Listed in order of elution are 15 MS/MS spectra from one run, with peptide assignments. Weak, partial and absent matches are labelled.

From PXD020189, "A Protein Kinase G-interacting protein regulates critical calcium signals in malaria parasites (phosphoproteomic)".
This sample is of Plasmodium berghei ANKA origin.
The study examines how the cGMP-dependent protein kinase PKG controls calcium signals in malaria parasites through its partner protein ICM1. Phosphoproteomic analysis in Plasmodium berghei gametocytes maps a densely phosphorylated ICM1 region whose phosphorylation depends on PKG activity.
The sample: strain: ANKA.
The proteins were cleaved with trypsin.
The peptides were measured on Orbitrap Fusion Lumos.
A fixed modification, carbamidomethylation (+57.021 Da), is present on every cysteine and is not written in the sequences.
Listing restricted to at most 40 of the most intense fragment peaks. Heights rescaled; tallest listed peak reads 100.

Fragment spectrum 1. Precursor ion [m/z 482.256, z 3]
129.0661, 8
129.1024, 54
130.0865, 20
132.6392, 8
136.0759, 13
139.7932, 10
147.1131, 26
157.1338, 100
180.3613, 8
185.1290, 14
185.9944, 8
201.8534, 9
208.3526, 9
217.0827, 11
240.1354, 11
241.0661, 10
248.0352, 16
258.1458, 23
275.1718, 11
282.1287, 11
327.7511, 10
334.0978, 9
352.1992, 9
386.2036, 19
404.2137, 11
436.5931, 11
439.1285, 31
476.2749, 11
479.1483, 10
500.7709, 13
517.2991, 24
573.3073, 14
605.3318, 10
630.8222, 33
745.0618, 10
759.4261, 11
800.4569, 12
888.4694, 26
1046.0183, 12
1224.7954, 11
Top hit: AIDEKEELIEQK (0.99)
Peak identities: a2 at 157.1338, y1-H2O at 129.1024, y10²⁺ at 630.8222, y1 at 147.1131, y7 at 888.4694, y4 at 517.2991, y2-NH3 at 258.1458, y1-NH3 at 130.0865, y3-H2O at 386.2036, b2 at 185.1290, y9²⁺ at 573.3073, y3 at 404.2137, y2 at 275.1718, y6 at 759.4261

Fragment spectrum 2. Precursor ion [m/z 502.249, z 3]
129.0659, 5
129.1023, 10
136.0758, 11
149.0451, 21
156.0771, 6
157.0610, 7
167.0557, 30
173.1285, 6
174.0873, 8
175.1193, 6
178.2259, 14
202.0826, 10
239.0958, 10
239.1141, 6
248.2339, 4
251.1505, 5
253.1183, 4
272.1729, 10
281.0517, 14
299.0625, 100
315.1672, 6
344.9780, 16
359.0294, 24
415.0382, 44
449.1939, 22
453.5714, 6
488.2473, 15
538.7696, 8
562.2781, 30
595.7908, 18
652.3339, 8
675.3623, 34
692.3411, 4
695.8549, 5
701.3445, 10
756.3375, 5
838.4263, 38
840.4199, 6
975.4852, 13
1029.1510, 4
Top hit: NSINTHYIICNR (0.99)
Peak identities: y6 at 838.4263, y5 at 675.3623, y4 at 562.2781, y3 at 449.1939, y9²⁺ at 595.7908, y7²⁺ at 488.2473, y7 at 975.4852, imm. Y at 136.0758, b2 at 202.0826, y10²⁺ at 652.3339, y8²⁺ at 538.7696, a2 at 174.0873, b3 at 315.1672, y1 at 175.1193, y11²⁺ at 695.8549

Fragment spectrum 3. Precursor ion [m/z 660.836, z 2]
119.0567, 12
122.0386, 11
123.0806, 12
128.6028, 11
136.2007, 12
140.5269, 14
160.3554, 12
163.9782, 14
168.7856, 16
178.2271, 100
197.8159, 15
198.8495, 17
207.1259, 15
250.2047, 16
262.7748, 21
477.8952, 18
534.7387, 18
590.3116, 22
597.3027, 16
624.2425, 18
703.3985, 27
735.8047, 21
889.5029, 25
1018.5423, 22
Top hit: NSTESVLTDINK (0.90)
Peak identities: y6 at 703.3985, y8 at 889.5029, y9 at 1018.5423, y5 at 590.3116

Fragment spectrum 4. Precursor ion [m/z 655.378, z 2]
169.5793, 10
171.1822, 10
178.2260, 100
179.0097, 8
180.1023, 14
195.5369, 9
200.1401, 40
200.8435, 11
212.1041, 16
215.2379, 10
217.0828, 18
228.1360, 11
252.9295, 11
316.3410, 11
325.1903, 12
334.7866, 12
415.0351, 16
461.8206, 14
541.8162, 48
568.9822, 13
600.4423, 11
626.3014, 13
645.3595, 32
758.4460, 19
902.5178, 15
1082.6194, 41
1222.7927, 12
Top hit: NIPNILPESGKK (0.90)
Peak identities: y10²⁺ at 541.8162, y10 at 1082.6194, a2 at 200.1401, y6 at 645.3595, y7 at 758.4460, b3 at 325.1903, b2 at 228.1360

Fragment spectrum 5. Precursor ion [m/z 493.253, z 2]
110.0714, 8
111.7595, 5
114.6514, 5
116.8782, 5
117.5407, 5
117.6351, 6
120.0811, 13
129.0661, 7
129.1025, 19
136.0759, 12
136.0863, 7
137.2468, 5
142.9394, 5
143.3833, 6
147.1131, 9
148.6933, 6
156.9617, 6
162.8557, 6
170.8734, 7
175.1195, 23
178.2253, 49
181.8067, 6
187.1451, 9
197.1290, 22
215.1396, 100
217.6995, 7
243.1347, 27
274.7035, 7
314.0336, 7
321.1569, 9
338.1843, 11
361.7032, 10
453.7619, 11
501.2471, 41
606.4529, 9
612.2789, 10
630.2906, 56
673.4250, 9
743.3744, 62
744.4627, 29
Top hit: EILEYYR (0.99)
Peak identities: a2 at 215.1396, y5 at 743.3744, y4 at 630.2906, y3 at 501.2471, b2 at 243.1347, y1 at 175.1195, imm. Y at 136.0759, y2 at 338.1843, y4-H2O at 612.2789, y2-NH3 at 321.1569

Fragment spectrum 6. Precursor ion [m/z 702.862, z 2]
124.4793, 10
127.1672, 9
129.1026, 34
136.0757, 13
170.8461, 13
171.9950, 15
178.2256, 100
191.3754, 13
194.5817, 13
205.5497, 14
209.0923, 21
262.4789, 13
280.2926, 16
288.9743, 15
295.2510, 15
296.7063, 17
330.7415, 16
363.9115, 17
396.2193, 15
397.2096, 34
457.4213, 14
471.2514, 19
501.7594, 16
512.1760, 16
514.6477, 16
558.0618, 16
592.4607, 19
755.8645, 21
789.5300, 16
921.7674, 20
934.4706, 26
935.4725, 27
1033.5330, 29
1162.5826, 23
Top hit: NKEVYNFIYSK (0.90)
Peak identities: y3 at 397.2096, y1-H2O at 129.1026, y8 at 1033.5330, y7 13C at 935.4725, y7 at 934.4706, y9 at 1162.5826, imm. Y at 136.0757

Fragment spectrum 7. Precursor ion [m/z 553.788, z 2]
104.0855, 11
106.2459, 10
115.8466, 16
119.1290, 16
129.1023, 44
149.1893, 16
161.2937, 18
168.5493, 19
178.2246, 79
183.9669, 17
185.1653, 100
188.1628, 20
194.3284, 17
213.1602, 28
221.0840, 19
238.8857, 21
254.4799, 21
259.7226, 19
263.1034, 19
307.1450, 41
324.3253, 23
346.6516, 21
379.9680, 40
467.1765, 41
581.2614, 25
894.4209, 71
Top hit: VLNSILCCK (0.90)
Peak identities: a2 at 185.1653, y7 at 894.4209, y1-H2O at 129.1023, y2 at 307.1450, y3 at 467.1765, b2 at 213.1602

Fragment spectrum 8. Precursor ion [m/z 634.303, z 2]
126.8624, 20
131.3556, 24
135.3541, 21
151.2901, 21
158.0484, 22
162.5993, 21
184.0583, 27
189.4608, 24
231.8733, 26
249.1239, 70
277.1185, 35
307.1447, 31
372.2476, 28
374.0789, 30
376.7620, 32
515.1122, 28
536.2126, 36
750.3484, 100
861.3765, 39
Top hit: EFLQTLDNCK (0.90)
Peak identities: y6 at 750.3484, a2 at 249.1239, y7-NH3 at 861.3765, y4 at 536.2126, b2 at 277.1185, y2 at 307.1447

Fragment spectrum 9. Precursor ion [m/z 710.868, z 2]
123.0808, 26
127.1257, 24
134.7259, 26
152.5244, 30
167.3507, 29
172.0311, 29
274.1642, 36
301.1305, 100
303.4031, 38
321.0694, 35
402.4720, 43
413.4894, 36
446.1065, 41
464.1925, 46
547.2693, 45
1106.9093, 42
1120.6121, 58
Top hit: YHYVSPVPISMK (0.60)
Peak identities: b2 at 301.1305, y10 at 1120.6121, b3 at 464.1925

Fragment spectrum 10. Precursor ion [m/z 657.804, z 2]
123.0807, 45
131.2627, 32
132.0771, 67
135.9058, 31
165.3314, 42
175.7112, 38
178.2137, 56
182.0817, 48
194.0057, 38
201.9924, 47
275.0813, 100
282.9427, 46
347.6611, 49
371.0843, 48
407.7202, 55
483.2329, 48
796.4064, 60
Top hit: NCMLFIQNM(ox)K (0.60)
Peak identities: b2 at 275.0813, y6 at 796.4064

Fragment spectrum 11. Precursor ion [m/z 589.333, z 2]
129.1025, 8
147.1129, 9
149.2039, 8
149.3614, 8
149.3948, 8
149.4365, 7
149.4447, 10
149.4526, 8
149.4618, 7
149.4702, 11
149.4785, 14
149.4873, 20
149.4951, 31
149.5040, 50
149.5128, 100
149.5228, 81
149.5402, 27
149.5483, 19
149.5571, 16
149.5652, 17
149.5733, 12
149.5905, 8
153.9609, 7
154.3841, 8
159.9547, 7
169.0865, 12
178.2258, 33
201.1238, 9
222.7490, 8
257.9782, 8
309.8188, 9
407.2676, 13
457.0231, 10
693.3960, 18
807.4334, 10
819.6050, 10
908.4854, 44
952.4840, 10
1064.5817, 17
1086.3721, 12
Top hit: LGVTNSAQLFK (0.99)
Peak identities: y8 at 908.4854, y6 at 693.3960, y10 at 1064.5817, y3 at 407.2676, y7 at 807.4334, y1 at 147.1129, y1-H2O at 129.1025

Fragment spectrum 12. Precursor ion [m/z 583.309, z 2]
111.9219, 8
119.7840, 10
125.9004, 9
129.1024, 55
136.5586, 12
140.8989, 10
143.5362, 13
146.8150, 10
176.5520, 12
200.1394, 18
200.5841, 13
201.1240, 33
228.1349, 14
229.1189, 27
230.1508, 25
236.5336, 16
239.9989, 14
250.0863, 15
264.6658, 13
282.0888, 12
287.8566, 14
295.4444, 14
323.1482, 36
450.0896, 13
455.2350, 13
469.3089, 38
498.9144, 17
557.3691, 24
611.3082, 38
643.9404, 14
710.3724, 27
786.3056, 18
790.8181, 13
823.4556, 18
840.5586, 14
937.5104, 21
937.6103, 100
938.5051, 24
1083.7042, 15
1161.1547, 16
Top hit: VENLVTEFSK (0.90)
Peak identities: y1-H2O at 129.1024, y5 at 611.3082, a2 at 201.1240, y6 at 710.3724, b2 at 229.1189, y8 at 937.5104, y7 at 823.4556

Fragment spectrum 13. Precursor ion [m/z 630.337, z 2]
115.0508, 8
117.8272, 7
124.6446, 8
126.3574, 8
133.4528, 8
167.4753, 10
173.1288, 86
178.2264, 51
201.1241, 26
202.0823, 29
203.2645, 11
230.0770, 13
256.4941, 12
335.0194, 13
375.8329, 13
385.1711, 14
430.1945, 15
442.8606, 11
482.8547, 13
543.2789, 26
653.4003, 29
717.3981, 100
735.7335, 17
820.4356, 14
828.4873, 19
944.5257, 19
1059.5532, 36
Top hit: SIDNLPM(ox)INVK (0.90)
Peak identities: y6 at 717.3981, a2 at 173.1288, y9 at 1059.5532, internal DN-CO at 202.0823, y6-CH4SO at 653.4003, b2 at 201.1241, b5 at 543.2789, y8 at 944.5257, b4 at 430.1945, internal DN at 230.0770

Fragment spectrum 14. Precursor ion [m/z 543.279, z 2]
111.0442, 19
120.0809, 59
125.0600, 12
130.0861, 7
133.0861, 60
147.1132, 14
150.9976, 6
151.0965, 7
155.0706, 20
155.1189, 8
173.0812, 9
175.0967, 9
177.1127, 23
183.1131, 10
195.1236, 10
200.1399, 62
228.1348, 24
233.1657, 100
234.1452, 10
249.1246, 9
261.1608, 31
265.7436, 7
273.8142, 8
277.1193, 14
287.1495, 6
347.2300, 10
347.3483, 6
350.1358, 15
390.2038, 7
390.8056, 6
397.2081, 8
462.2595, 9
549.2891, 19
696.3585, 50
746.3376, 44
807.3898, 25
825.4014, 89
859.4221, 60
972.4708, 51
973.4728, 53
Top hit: IFEFSDSIK (0.99)
Peak identities: a2 at 233.1657, y7 at 825.4014, imm. F at 120.0809, y8 13C at 973.4728, y8 at 972.4708, y6 at 696.3585, b2 at 261.1608, y7-H2O at 807.3898, y5 at 549.2891, internal FSD at 350.1358, y1 at 147.1132, internal FE at 277.1193, y3 at 347.2300, internal FE-CO at 249.1246, y4 at 462.2595, b3 at 390.2038, y1-NH3 at 130.0861

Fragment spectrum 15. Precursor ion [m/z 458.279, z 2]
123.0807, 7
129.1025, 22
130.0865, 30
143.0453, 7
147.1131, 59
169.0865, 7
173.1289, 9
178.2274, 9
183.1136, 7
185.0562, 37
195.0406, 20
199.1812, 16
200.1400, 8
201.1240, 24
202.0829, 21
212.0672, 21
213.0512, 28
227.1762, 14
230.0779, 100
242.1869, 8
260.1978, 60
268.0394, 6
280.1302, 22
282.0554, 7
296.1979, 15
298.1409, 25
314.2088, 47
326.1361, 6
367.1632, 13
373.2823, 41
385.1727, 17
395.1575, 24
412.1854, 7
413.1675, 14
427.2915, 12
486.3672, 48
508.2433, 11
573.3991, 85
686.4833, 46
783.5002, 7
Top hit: DNLSILLK (0.99)
Peak identities: b2 at 230.0779, y5 at 573.3991, y2 at 260.1978, y1 at 147.1131, y4 at 486.3672, internal LSI at 314.2088, y6 at 686.4833, y3 at 373.2823, y1-NH3 at 130.0865, b2-NH3 at 213.0512, internal LS at 201.1240, y1-H2O at 129.1025, a2 at 202.0829, b2-H2O at 212.0672, internal IL-CO at 199.1812, internal LSI-H2O at 296.1979, b4-NH3 at 413.1675, internal IL at 227.1762, internal LSIL at 427.2915, internal LS-CO at 173.1289, y2-H2O at 242.1869, y7-NH3 at 783.5002, b4-H2O at 412.1854, internal LS-H2O at 183.1136, b3-NH3 at 326.1361